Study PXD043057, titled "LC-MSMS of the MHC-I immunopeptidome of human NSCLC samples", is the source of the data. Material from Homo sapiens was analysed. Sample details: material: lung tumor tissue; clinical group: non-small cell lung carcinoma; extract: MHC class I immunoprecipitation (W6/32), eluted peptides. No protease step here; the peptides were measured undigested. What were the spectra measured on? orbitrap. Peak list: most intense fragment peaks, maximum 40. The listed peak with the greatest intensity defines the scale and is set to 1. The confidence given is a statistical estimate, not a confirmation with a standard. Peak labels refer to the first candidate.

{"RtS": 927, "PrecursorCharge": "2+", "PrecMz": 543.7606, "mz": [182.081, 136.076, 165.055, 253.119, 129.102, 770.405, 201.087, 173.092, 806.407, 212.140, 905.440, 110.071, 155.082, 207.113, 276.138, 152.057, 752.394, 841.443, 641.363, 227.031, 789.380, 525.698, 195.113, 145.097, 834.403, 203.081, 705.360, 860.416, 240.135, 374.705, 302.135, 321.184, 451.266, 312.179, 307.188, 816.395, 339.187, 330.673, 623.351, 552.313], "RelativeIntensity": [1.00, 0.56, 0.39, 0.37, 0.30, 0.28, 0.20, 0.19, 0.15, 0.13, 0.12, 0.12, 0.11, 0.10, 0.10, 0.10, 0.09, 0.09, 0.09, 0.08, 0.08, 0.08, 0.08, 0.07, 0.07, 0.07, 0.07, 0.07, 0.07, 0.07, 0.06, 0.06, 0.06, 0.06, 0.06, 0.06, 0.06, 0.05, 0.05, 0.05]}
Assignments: 136.076 imm. Y, 145.097 TA-28 internal, 155.082 TA-18 internal, 173.092 TA internal, 182.081 y1, 201.087 AE internal, 212.140 b2-64, 253.119 y2, 276.138 b2, 302.135 ETA internal, 641.363 b6-64, 705.360 b6, 770.405 b7-64, 806.407 a7, 816.395 b7-18, 834.403 b7, 841.443 b8-64, 905.440 b8
Suggested sequence: KM[+15.9949]KETAEAY (prob. 99%)
Mods: oxidation on M2
Calculated monoisotopic mass: 1085.5063 Da
Measured neutral mass: 1085.507 Da